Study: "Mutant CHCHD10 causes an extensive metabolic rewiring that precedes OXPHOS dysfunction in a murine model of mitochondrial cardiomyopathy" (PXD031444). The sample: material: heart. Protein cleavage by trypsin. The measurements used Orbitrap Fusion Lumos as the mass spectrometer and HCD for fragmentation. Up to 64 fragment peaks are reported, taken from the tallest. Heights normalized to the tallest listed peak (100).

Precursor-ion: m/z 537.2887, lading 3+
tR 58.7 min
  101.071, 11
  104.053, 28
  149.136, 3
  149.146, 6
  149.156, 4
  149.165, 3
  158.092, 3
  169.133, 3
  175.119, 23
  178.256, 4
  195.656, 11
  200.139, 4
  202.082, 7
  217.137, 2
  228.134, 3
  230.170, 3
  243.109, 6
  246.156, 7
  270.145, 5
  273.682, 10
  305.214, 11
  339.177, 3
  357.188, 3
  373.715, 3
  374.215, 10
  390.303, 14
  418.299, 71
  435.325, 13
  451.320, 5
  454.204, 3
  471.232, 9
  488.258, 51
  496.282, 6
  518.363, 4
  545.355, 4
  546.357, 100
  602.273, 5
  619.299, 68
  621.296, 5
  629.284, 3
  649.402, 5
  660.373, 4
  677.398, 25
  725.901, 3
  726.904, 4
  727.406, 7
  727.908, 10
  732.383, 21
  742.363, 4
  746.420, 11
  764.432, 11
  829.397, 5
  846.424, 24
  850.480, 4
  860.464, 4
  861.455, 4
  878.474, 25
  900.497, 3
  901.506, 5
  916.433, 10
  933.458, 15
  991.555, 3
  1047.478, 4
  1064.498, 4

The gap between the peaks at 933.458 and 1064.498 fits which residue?
The match is methionine (M): gap 131.040, residue mass 131.040.

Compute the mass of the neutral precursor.
It is 1608.844 Da, since (m/z − 1.00728) × 3 gives that value.

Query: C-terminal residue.
Arginine, R.

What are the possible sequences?
#1 (+304.21)-IQMSNLMNQAR: 0.99

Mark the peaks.
101.071 [imm(Q)] | 104.053 [imm(M)] | 158.092 [y1-NH3+] | 175.119 [y1+] | 200.139 [int. NL-CO] | 202.082 [int. SN] | 228.134 [int. NL] | 243.109 [int. NQ] | 246.156 [y2+] | 305.214 [tag ion] | 357.188 [y3-NH3+] | 374.215 [y3+] | 390.303 [a1+] | 418.299 [b1+] | 471.232 [y4-NH3+] | 488.258 [y4+] | 518.363 [a2+] | 546.357 [b2+] | 602.273 [y5-NH3+] | 619.299 [y5+] | 649.402 [a3+] | 660.373 [b3-NH3+] | 677.398 [b3+] | 732.383 [y6+] | 746.420 [b4-H2O+] | 764.432 [b4+] | 829.397 [y7-NH3+] | 846.424 [y7+] | 850.480 [a5+] | 860.464 [b5-H2O+] | 861.455 [b5-NH3+] | 878.474 [b5+] | 916.433 [y8-NH3+] | 933.458 [y8+] | 991.555 [b6+] | 1047.478 [y9-NH3+] | 1064.498 [y9+]

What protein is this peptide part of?
V-type proton ATPase subunit E 1 (Atp6v1e1, P50518), residues 70 to 80.